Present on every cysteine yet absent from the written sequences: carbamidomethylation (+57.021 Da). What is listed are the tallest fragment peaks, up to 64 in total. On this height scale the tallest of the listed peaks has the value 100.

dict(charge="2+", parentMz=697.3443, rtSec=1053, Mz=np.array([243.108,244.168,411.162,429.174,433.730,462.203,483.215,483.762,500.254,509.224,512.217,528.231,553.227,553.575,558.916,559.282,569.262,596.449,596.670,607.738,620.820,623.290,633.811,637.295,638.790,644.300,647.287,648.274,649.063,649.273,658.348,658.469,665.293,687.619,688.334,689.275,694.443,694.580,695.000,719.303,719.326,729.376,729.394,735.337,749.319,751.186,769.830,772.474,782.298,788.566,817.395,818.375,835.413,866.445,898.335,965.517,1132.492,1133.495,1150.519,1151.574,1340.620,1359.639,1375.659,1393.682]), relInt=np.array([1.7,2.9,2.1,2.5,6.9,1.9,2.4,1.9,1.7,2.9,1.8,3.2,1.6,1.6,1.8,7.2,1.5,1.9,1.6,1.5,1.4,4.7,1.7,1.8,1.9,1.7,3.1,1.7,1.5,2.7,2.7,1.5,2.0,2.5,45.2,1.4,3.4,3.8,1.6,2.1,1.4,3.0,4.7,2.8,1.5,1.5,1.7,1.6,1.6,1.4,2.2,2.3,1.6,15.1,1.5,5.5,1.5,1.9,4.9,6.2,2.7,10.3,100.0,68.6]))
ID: QNADVHAVSNNPK (confidence 99%)
Modifications: none; Calculated mass: 1392.6746 Da; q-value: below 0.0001; Precursor neutral mass: 1392.674 Da; Residues whose order the peaks leave open: Q1-N2, A3-D4, S9-N11, P12-K13
Peak assignments:
m/z 243.108: b2
m/z 244.168: y2
m/z 411.162: b4-H2O
m/z 429.174: b4
m/z 433.730: y8++
m/z 559.282: y5
m/z 647.287: b6-H2O
m/z 648.274: b6-NH3
m/z 658.348: y6
m/z 665.293: b6
m/z 688.334: parent-H2O++
m/z 719.303: b7-NH3
m/z 729.394: y7
m/z 817.395: b8-H2O
m/z 818.375: b8-NH3
m/z 835.413: b8
m/z 866.445: y8
m/z 965.517: y9
m/z 1132.492: b11-H2O
m/z 1133.495: b11-NH3
m/z 1150.519: b11
m/z 1151.574: y11
m/z 1393.682: parent

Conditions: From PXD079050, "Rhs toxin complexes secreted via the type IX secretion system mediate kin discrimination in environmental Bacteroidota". Biological source: Chryseobacterium nematophagum. Conditions of this sample: material: culture supernatant (secreted proteins); genotype: wild type; time: overnight culture; extract: TCA precipitation. The protease used was trypsin. Source instrument: timsTOF HT.